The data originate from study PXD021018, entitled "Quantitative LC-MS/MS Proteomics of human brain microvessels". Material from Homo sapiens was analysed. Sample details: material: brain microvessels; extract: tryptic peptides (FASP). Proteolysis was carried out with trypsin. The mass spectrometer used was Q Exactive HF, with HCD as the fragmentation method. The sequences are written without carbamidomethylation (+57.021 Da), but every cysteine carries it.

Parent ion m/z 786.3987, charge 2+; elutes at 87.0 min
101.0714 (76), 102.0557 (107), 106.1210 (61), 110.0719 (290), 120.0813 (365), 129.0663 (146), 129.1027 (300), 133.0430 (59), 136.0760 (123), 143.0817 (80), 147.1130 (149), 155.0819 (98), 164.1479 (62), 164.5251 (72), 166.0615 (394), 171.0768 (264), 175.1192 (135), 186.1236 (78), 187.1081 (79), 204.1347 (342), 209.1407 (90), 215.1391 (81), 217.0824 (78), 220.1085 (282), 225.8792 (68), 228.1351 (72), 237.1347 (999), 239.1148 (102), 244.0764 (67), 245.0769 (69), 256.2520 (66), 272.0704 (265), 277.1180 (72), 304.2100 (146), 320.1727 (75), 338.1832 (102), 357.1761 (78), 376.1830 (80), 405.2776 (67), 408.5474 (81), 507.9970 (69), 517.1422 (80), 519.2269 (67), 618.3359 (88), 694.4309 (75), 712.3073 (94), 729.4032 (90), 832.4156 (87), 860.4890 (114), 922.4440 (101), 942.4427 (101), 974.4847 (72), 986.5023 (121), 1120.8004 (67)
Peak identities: 147.1130 y1+ +K, 204.1347 y2+ +G, 860.4890 y8+, 237.1347 b2+ +VH, 338.1832 b3+ +T, 712.3073 b6+ +VCD, 922.4440 b8+ +PL, 129.1027 y1-H2O+, 186.1236 y2-H2O+, 187.1081 y2-NH3+, 320.1727 b3-H2O+, 209.1407 a2+, 228.1351 int AVG, 357.1761 int EAVG, 102.0557 immonium E, 110.0719 immonium H, 120.0813 immonium F, 133.0430 immonium C(cam)
Call: VHTVCDPLFEAVGK (90%)
Modified residues: only the fixed ones
Bonds covered: 6 of 13
From protein: Caveolin-1 (CAV1, Q03135)
Measured neutral mass: 1570.783 Da